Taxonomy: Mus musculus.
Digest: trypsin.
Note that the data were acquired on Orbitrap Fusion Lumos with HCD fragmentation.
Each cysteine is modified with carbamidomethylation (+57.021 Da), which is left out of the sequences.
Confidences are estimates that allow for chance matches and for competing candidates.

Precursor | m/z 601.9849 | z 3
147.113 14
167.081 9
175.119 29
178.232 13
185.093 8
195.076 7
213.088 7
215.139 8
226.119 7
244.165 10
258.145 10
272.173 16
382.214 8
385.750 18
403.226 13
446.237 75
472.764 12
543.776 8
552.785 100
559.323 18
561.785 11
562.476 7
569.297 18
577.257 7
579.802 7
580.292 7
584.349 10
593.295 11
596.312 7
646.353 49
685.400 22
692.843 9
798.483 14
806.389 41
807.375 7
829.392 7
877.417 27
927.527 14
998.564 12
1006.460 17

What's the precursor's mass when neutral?
The neutral mass is 1802.933 Da, from (m/z − 1.00728) × 3.

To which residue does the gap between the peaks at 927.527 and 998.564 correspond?
A gap of 71.037 fits alanine (A), residue mass 71.037.

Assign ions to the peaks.
167.081 = int PS-H2O, 175.119 = y1, 185.093 = int PS, 446.237 = y4, 559.323 = y5, 579.802 = b10++, 596.312 = precursor-NH3+++, 646.353 = y6, 685.400 = b6, 798.483 = b7, 806.389 = y7, 877.417 = y8, 927.527 = b8, 998.564 = b9, 1006.460 = y9

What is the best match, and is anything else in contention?
1) KRVETALEACSLPSSR 99%

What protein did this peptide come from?
1-phosphatidylinositol 4,5-bisphosphate phosphodiesterase beta-1 (Plcb1, Q9Z1B3), residues 183 to 198.